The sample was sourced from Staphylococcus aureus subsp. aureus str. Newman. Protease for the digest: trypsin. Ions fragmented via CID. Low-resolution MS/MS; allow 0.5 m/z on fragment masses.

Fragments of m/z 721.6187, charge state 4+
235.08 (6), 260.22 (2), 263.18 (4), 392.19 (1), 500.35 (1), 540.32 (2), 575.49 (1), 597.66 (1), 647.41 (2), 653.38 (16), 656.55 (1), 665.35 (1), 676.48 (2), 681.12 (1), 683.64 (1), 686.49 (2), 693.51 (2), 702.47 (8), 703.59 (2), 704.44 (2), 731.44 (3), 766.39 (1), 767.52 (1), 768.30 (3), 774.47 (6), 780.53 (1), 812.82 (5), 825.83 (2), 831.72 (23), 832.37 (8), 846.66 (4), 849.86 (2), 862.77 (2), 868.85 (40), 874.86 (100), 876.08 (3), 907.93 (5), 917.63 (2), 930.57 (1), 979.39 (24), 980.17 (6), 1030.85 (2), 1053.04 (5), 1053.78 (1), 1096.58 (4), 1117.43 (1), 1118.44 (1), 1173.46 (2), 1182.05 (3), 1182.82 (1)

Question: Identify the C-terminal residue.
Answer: The residue is lysine (K).

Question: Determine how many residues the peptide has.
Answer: Peptide length = 26 residues.

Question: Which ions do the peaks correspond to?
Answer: a2 at 235.08, b2 at 263.18, y18+++ at 653.38, y19+++ at 702.47, y23+++ at 831.72, y24-H2O+++ or y24-NH3+++ at 868.85, y24+++ or b16-H2O++ at 874.86, y18++ at 979.39, y19++ at 1053.04, y20++ at 1096.58

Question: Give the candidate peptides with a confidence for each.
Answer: YVEGDESFPIESGIKDITDAIKSEIK
P(correct): 99%

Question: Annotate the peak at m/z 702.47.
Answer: The peak at m/z 702.47 is y19+++: the last 19 residues (FPIESGIKDITDAIKSEIK), charge 3+.

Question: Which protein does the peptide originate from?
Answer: Diaminopimelate decarboxylase (lysA, A0A0H3KCP4), residues 242 to 267.

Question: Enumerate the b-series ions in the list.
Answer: b2.